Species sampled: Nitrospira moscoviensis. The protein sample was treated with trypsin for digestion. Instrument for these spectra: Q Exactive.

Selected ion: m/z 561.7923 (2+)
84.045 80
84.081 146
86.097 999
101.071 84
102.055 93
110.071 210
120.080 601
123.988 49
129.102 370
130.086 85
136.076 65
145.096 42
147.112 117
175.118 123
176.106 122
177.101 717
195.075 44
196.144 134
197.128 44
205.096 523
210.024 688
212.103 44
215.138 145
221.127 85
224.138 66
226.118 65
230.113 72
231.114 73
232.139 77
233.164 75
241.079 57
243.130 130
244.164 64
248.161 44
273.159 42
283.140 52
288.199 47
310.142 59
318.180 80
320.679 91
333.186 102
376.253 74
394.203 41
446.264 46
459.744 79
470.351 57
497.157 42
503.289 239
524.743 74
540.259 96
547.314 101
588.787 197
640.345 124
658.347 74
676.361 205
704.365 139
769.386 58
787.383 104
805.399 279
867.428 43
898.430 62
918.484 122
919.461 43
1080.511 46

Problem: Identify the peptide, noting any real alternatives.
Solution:
1. GFLEEGNKTK (99%)

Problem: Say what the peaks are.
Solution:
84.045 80 Imm-E-H2O
84.081 146 Imm-K-NH3
86.097 999 Imm-L/I
101.071 84 unknown
102.055 93 Imm-E
110.071 210 unknown
120.080 601 Imm-F
123.988 49 unknown
129.102 370 y1-H2O
130.086 85 y1-NH3
136.076 65 unknown
145.096 42 unknown
147.112 117 y1
175.118 123 unknown
176.106 122 unknown
177.101 717 a2
195.075 44 unknown
196.144 134 unknown
197.128 44 unknown
205.096 523 b2
210.024 688 unknown
212.103 44 unknown
215.138 145 int(LE-CO)
221.127 85 unknown
224.138 66 unknown
226.118 65 unknown
230.113 72 unknown
231.114 73 unknown
232.139 77 unknown
233.164 75 unknown
241.079 57 unknown
243.130 130 int(LE)
244.164 64 unknown
248.161 44 y2
273.159 42 unknown
283.140 52 unknown
288.199 47 unknown
310.142 59 unknown
318.180 80 b3
320.679 91 unknown
333.186 102 unknown
376.253 74 y3
394.203 41 y7-H2O++
446.264 46 unknown
459.744 79 y8++
470.351 57 unknown
497.157 42 unknown
503.289 239 unknown
524.743 74 unknown
540.259 96 unknown
547.314 101 y5
588.787 197 unknown
640.345 124 unknown
658.347 74 y6-H2O
676.361 205 y6
704.365 139 unknown
769.386 58 unknown
787.383 104 y7-H2O
805.399 279 y7
867.428 43 unknown
898.430 62 unknown
918.484 122 y8
919.461 43 unknown
1080.511 46 unknown